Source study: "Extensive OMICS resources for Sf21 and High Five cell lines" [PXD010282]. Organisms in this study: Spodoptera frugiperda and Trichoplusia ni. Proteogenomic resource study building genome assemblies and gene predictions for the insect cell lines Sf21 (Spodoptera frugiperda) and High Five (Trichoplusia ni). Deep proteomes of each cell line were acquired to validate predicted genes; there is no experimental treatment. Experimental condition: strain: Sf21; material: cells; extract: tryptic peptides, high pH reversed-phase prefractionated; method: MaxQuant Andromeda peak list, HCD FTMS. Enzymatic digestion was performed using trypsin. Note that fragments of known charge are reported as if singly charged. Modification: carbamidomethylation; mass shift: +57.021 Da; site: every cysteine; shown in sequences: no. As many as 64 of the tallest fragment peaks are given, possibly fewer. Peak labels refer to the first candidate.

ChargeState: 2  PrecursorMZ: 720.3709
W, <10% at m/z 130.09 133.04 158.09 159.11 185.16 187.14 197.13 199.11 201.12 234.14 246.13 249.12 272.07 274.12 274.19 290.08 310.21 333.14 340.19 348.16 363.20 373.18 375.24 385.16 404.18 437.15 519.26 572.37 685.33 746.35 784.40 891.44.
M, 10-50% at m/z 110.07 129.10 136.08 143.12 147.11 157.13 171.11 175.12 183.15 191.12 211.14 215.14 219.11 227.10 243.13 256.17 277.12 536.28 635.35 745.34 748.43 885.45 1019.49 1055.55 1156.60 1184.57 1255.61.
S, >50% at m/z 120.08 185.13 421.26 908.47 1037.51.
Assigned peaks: 175.12 (y_1+ +R); 274.19 (y_2+ +V); 421.26 (y_3+ +F); 536.28 (y_4+ +D); 635.35 (y_5+ +V); 748.43 (y_6+ +L); 908.47 (y_7+ +C); 1037.51 (y_8+ +E); 519.26 (y_8++); 1184.57 (y_9+ +F); 1255.61 (y_10+ +A); 185.13 (b_2+ +LA); 256.17 (b_3+ +A); 1019.49 (b_9+); 158.09 (y_1-NH3+); 891.44 (y_7-NH3+); 157.13 (a_2+); 191.12 (int(AF-CO)); 219.11 (int(AF)); 246.13 (int(CL-CO)); 249.12 (int(FE-CO)); 272.07 (int(EC-H2O)); 274.12 (int(CL)); 277.12 (int(FE)); 290.08 (int(EC)); 348.16 (int(AFE)); 437.15 (int(FEC)); 120.08 (F immonium); 133.04 (C(cam) immonium)
Peptide matches:
  LAAFECLVDFVR, very strong, 99%
Elemental formula: C66H102N16O18S | Precursor error: -0.4 ppm | Intensity explained: 71% | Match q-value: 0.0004 | Observed mass: 1438.727 Da | Order not shown by the fragments: L1-A2